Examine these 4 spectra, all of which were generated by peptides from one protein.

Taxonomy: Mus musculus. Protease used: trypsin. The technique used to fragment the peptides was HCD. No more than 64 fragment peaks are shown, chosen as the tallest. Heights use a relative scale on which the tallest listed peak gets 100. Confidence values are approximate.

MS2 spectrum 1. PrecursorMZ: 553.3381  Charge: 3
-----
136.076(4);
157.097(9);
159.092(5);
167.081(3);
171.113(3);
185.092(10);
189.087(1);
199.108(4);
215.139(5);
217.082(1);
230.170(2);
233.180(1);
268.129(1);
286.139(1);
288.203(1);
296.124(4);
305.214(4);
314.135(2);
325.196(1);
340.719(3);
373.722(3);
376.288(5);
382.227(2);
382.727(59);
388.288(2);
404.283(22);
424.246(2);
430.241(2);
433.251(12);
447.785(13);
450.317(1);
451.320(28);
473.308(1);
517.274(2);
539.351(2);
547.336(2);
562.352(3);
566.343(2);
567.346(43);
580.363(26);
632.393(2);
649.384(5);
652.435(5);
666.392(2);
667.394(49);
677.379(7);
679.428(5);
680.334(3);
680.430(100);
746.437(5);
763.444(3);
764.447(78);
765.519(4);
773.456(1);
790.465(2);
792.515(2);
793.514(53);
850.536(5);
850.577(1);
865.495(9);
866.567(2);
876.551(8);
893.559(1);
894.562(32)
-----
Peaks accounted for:
451.320	y1 +K(tmtpro)
580.363	y2 +E
667.394	y3 +S
764.447	y4 +P
382.727	y4 2+
865.495	y5 +T
433.251	y5 2+
404.283	b1 +(tmtpro)-V
567.346	b2 +Y
680.430	b3 +L
793.514	b4 +I
894.562	b5 +T
562.352	y2-H2O
649.384	y3-H2O
325.196	y3-H2O 2+
746.437	y4-H2O
373.722	y4-H2O 2+
424.246	y5-H2O 2+
876.551	b5-H2O
376.288	a1
539.351	a2
652.435	a3
765.519	a4
866.567	a5
547.336	prec-H2O 3+
157.097	internal-PS-CO
167.081	internal-PS-H2O
171.113	internal-TP-CO
185.092	internal-PS
189.087	internal-SE-CO
199.108	internal-TP
215.139	internal-IT
217.082	internal-SE
268.129	internal-TPS-H2O
286.139	internal-TPS
296.124	internal-PSE-H2O
314.135	internal-PSE
136.076	imm Y
305.214	tag ion
Matches:
1) (tmtpro)-VYLITPSEK(tmtpro), 99%

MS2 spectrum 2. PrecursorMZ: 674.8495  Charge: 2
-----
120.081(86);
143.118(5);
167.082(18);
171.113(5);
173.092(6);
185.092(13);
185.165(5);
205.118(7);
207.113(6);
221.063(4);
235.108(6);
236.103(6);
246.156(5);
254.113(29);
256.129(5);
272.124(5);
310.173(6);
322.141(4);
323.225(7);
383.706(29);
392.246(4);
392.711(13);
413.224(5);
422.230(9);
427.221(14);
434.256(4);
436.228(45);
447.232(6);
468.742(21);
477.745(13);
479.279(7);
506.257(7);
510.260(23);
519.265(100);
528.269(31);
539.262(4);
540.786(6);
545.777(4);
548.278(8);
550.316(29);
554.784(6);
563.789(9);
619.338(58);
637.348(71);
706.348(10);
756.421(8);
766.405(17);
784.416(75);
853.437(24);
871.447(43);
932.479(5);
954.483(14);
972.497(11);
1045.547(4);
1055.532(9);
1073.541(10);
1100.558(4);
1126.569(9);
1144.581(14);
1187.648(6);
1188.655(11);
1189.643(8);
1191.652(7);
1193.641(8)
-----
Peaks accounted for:
205.118	y2 +VS
392.246	b1 +(tmtpro)-S
479.279	b2 +S
550.316	b3 +A
637.348	b4 +S
784.416	b5 +F
871.447	b6 +S
972.497	b7 +T
1073.541	b8 +T
1144.581	b9 +A
619.338	b4-H2O
766.405	b5-H2O
853.437	b6-H2O
954.483	b7-H2O
1055.532	b8-H2O
1126.569	b9-H2O
756.421	a5
1045.547	a8
143.118	internal-AV-CO
171.113	internal-AV
173.092	internal-TA
207.113	internal-SF-CO
235.108	internal-SF
322.141	internal-SFS
120.081	imm F
Matches:
1) (tmtpro)-SSASFSTTAVS, 99%

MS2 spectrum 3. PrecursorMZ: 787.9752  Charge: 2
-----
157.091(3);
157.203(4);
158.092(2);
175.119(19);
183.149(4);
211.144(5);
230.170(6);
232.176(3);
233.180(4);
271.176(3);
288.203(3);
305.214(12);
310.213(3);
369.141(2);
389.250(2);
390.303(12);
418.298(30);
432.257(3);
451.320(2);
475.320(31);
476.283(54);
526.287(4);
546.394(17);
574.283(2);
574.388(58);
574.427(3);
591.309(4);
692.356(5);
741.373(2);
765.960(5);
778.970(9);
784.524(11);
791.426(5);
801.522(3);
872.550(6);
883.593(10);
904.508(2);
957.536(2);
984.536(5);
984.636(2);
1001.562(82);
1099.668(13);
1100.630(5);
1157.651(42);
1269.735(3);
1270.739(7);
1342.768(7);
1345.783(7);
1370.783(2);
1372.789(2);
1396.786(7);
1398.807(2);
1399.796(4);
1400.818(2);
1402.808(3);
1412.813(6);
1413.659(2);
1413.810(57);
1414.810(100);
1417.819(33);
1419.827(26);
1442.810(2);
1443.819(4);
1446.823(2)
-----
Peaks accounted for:
175.119	y1 +R
288.203	y2 +L
389.250	y3 +T
476.283	y4 +S
591.309	y5 +D
692.356	y6 +T
791.426	y7 +V
904.508	y8 +I
1001.562	y9 +P
1100.630	y10 +V
1157.651	y11 +G
418.298	b1 +(tmtpro)-L
475.320	b2 +G
574.388	b3 +V
784.524	b5 +PI
883.593	b6 +V
984.636	b7 +T
1099.668	b8 +D
158.092	y1-NH3
271.176	y2-NH3
574.283	y5-NH3
984.536	y9-NH3
1269.735	b10-H2O
390.303	a1
546.394	a3
778.970	prec-H2O 2+
183.149	internal-PI-CO
211.144	internal-PI
310.213	internal-VPI
526.287	internal-PIVTD
305.214	tag ion
Matches:
1) (tmtpro)-LGVPIVTDSTLR, 99%

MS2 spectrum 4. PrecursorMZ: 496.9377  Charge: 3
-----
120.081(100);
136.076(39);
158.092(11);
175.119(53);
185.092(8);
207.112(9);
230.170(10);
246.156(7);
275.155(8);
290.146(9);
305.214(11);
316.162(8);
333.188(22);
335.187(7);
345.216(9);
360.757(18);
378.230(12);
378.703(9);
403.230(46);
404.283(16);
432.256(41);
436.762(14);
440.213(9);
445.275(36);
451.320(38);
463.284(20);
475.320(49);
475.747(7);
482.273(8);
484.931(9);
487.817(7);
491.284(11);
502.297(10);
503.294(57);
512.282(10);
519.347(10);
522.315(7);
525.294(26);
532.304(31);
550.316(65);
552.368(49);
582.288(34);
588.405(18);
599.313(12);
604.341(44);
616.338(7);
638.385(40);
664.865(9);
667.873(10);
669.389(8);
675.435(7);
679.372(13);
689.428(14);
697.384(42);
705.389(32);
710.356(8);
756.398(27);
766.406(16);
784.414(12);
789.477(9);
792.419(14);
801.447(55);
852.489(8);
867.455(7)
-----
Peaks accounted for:
175.119	y1 +R
246.156	y2 +A
333.188	y3 +S
432.256	y4 +V
503.294	y5 +A
604.341	y6 +T
705.389	y7 +T
792.419	y8 +S
463.284	b2 +(tmtpro)-SA
550.316	b3 +S
697.384	b4 +F
784.414	b5 +S
158.092	y1-NH3
316.162	y3-NH3
445.275	b2-H2O
532.304	b3-H2O
679.372	b4-H2O
766.406	b5-H2O
867.455	b6-H2O
669.389	a4
120.081	imm F
305.214	tag ion
Matches:
1) (tmtpro)-SASFSTTAVSAR, 99%

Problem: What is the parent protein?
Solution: Syntaxin-binding protein 1 (Stxbp1, O08599).

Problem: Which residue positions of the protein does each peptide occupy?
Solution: VYLITPSEK (74-82), LGVPIVTDSTLR (446-457), SSASFSTTAVS (506-516), SASFSTTAVSAR (507-518).

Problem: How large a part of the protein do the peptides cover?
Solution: 6% of the protein: 34 of 594 residues.